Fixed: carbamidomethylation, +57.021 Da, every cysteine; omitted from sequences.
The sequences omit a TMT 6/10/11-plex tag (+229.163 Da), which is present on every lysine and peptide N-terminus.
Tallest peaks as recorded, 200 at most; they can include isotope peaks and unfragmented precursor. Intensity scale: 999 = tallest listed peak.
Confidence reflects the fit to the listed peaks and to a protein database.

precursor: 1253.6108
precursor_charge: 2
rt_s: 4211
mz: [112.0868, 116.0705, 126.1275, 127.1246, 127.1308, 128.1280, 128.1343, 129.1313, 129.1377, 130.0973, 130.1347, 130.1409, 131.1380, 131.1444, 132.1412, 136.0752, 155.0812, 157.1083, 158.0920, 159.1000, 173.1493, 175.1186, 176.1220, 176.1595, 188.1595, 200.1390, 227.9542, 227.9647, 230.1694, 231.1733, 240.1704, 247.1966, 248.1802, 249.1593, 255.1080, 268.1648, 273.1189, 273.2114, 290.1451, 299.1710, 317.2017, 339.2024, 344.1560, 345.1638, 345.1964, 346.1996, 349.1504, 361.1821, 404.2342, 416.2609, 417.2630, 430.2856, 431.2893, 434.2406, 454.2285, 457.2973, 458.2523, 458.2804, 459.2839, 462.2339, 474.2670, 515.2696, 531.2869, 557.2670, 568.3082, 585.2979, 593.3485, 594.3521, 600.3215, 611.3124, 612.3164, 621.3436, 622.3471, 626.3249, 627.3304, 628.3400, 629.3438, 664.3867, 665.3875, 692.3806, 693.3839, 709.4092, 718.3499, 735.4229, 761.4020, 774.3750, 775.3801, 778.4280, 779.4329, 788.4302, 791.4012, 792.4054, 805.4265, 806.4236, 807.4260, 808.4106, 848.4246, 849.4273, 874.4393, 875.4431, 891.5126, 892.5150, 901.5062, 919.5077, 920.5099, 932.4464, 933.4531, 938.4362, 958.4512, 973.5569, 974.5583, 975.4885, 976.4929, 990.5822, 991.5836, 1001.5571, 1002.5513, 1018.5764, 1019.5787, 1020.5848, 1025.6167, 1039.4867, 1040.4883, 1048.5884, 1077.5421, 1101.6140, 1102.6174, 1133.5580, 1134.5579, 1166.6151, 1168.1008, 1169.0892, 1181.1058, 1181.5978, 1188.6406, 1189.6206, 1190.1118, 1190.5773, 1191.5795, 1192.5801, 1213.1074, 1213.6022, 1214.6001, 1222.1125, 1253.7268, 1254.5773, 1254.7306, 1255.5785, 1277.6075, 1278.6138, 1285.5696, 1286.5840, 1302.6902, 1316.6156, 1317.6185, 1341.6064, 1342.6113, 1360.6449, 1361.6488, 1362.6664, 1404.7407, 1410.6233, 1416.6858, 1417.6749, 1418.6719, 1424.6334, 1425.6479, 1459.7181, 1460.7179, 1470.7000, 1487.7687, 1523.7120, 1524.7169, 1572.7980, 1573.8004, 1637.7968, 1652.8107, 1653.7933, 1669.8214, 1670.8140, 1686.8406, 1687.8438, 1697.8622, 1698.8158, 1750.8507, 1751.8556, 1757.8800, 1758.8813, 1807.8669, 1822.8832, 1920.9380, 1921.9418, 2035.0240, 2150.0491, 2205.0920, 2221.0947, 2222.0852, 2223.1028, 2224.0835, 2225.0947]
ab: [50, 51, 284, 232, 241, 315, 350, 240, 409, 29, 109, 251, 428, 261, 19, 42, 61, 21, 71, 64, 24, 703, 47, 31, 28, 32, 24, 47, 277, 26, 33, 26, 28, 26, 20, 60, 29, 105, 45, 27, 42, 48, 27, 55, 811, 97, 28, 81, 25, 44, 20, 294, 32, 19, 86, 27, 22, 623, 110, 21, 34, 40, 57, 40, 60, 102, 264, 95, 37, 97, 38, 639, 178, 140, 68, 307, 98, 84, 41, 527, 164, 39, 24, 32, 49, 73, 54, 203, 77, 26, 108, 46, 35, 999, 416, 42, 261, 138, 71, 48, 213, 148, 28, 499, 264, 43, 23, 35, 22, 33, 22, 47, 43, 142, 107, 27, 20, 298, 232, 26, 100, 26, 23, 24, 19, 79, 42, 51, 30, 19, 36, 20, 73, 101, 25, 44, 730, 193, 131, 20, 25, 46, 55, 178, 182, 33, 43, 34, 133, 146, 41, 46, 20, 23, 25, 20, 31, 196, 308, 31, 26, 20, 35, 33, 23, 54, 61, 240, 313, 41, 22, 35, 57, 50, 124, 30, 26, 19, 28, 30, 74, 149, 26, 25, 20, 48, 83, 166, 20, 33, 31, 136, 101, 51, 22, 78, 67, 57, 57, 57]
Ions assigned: 175.12 -> y1 +R; 290.15 -> y2 +D; 361.18 -> y3 +A; 474.27 -> y4 +I; 531.29 -> y5 +G; 628.34 -> y6 +P; 791.40 -> y7 +Y; 938.44 -> y8 +M(+15.99); 1039.49 -> y9 +T; 1341.61 -> y13; 345.20 -> b1 +D; 458.28 -> b2 +L; 621.34 -> b3 +Y; 692.38 -> b4 +A; 806.42 -> b5 +N; 919.51 -> b6 +I; 1018.58 -> b7 +V; 157.11 -> y1-H2O; 158.09 -> y1-NH3; 273.12 -> y2-NH3; 344.16 -> y3-NH3; 611.31 -> y6-NH3; 774.38 -> y7-NH3; 874.44 -> y8-CH4SO; 975.49 -> y9-CH4SO; 1133.56 -> y11-CH4SO; 1190.58 -> y12-CH4SO; 1277.61 -> y13-CH4SO; 1523.71 -> y15-CH4SO; 1750.85 -> y17-CH4SO; 1001.56 -> b7-NH3; 1101.61 -> b8-CH4SO; 1188.64 -> b9-CH4SO; 1302.69 -> b11-CH4SO; 317.20 -> a1; 430.29 -> a2; 593.35 -> a3; 664.39 -> a4; 778.43 -> a5; 891.51 -> a6; 990.58 -> a7; 155.08 -> internal PG; 268.16 -> internal PGI; 299.17 -> internal ANI; 339.20 -> internal PGIA; 349.15 -> internal YAN; 454.23 -> internal PGIAD; 462.23 -> internal LYAN; 112.09 -> immonium R-NH3; 136.08 -> immonium Y; 230.17 -> tag ion; 126.13 -> tag reporter; 127.12 -> tag reporter; 127.13 -> tag reporter; 128.13 -> tag reporter; 128.13 -> tag reporter; 129.13 -> tag reporter; 129.14 -> tag reporter; 130.13 -> tag reporter; 130.14 -> tag reporter; 131.14 -> tag reporter; 131.14 -> tag reporter; 132.14 -> tag reporter iso1; 176.12 -> y1 iso1; 231.17 -> tag ion iso1; 346.20 -> b1 iso1; 431.29 -> a2 iso1; 459.28 -> b2 iso1; 594.35 -> a3 iso1; 612.32 -> y6-NH3 iso1; 622.35 -> b3 iso1; 629.34 -> y6 iso1; 665.39 -> a4 iso1; 693.38 -> b4 iso1; 775.38 -> y7-NH3 iso1; 779.43 -> a5 iso1; 792.41 -> y7 iso1; 807.43 -> b5 iso1; 875.44 -> y8-CH4SO iso1; 892.52 -> a6 iso1; 920.51 -> b6 iso1; 976.49 -> y9-CH4SO iso1; 991.58 -> a7 iso1; 1019.58 -> b7 iso1; 1020.58 -> b7 iso2; 1040.49 -> y9 iso1; 1102.62 -> b8-CH4SO iso1; 1134.56 -> y11-CH4SO iso1; 1191.58 -> y12-CH4SO iso1; 1192.58 -> y12-CH4SO iso2; 1278.61 -> y13-CH4SO iso1; 1342.61 -> y13 iso1; 1524.72 -> y15-CH4SO iso1
Rank 1: DLYANIVM(+15.99)SGGTTM(+15.99)YPGIADR
Chance of being right: 0.99
Calculated mass: 2505.2083 Da
Observed mass: 2505.207 Da
Order not fixed by the main ion series: S9-T12

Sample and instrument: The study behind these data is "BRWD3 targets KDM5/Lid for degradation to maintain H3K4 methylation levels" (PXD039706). Taxonomy: Drosophila melanogaster. Sample details: material: embryos; time: 18-24 h after egg laying; extract: anti-HA immunoprecipitation; mixed conditions: BRWD3-HA IP and Oregon-R control IP, 3 replicates each. Digestion enzyme: trypsin. Tandem mass spectra were obtained on Orbitrap Fusion by means of HCD fragmentation.